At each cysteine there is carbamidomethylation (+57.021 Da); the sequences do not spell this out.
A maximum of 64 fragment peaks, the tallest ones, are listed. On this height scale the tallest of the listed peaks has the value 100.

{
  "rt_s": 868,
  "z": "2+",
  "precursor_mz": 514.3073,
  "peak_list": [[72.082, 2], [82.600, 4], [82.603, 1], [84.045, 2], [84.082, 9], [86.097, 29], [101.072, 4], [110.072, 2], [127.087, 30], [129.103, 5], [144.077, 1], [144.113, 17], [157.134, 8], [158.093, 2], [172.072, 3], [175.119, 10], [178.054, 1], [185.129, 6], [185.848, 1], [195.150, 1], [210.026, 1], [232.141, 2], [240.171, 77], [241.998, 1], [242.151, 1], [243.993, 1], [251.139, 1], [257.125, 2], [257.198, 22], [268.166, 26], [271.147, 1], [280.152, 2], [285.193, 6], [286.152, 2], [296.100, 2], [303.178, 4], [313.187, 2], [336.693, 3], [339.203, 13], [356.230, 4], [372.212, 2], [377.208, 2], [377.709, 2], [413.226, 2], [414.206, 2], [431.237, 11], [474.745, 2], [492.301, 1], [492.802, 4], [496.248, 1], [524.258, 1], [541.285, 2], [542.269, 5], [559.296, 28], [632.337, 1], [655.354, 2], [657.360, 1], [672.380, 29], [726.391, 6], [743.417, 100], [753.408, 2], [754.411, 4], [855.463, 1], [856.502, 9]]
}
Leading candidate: K[Carbamyl]IALQQQR, probability 85%; else none of these, probability 15%
Mods: carbamylation on K1 | Formula: C43H78N16O13 | Calculated mass: 1026.5934 Da | Bonds covered: 7 of 7 | Protein's organism: Candidatus Nitrospira | Order taken from the database: none
Assignments: 84.045 imm Q-NH3, 86.097 imm L/I, 101.072 imm Q, 144.113 a(1), 157.134 internal-IA-CO, 158.093 y(1)-NH3, 175.119 y(1), 185.129 internal-IA, 242.151 internal-LQ, 257.125 internal-QQ, 257.198 a(2), 268.166 b(2)-NH3, 280.152 y(4)++, 285.193 b(2), 286.152 y(2)-NH3, 303.178 y(2), 313.187 internal-ALQ, 336.693 y(5)++, 339.203 b(3)-NH3, 356.230 b(3), 372.212 y(6)++, 413.226 y(3)-H2O, 414.206 y(3)-NH3, 431.237 y(3), 541.285 y(4)-H2O, 542.269 y(4)-NH3, 559.296 y(4), 655.354 y(5)-NH3, 672.380 y(5), 726.391 y(6)-NH3, 743.417 y(6), 856.502 y(7)

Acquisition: Sample: Candidatus Nitrospira inopinata. The sample was digested using trypsin. Spectra were acquired by HCD fragmentation; the instrument was Q Exactive HF.